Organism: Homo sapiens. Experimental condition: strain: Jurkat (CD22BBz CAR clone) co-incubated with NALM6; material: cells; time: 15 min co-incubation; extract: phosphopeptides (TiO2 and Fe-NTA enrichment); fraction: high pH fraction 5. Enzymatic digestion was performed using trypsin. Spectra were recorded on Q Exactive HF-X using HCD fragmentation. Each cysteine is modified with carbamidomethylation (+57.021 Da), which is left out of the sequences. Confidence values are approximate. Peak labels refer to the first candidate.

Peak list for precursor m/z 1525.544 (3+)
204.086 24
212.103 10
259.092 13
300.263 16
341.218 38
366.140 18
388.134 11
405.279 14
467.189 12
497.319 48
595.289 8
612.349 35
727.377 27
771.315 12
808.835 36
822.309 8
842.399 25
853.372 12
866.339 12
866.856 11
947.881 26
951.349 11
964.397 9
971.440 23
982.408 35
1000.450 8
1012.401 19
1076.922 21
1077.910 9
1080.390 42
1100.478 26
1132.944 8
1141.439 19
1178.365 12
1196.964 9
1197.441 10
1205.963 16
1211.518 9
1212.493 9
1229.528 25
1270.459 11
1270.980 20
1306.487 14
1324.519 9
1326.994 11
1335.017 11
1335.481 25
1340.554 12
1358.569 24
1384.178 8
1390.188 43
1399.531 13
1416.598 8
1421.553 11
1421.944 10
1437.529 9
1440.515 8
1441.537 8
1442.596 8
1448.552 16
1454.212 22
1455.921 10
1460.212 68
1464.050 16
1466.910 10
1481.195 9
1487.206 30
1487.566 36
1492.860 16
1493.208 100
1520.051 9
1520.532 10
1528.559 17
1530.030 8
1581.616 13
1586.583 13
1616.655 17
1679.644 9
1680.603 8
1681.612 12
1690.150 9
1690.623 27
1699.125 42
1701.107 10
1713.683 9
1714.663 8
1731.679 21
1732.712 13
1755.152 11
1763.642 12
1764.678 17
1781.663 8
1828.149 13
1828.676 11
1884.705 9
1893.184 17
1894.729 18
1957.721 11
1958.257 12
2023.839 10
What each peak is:
341.218	y3
497.319	y4
612.349	y5
727.377	y6
842.399	y7
971.440	y8
1100.478	y9
1229.528	y10
1358.569	y11
1616.655	y13
808.835	y13 2+
1731.679	y14
866.339	y14 2+
1894.729	y15
947.881	y15 2+
1012.401	y16 2+
1076.922	y17 2+
1141.439	y18 2+
1205.963	y19 2+
1270.459	y20 2+
1335.017	y21 2+
1399.531	y22 2+
1464.050	y23 2+
1528.559	y24 2+
1699.125	y27 2+
1763.642	y28 2+
1828.149	y29 2+
1178.365	b10
1211.518	y10-H2O
1212.493	y10-NH3
1340.554	y11-H2O
1713.683	y14-H2O
1714.663	y14-NH3
1132.944	y18-NH3 2+
1196.964	y19-H2O 2+
1197.441	y19-NH3 2+
1520.051	y24-NH3 2+
1690.150	y27-H2O 2+
1690.623	y27-NH3 2+
1755.152	y28-NH3 2+
212.103	b3-H3PO4
822.309	b8-H3PO4
951.349	b9-H3PO4
1080.390	b10-H3PO4
1306.487	b12-H3PO4
1492.860	p-H3PO4 3+
259.092	int EE
388.134	int EEE
Suggested sequence: S(+79.97)AAGS(+79.97)EKEEEPEDEEEEEEEEEYDEEEEEEDDDRPPK, probability 0.99
Modified residues: phosphorylation on S1 and phosphorylation on S5
Elemental formula: C176H258N42O97P2
Calculated monoisotopic mass: 4573.6022 Da
Bonds covered: 24 of 36
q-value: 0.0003
Order not fixed by the main ion series: S1-E8, P11-D13, P35-K37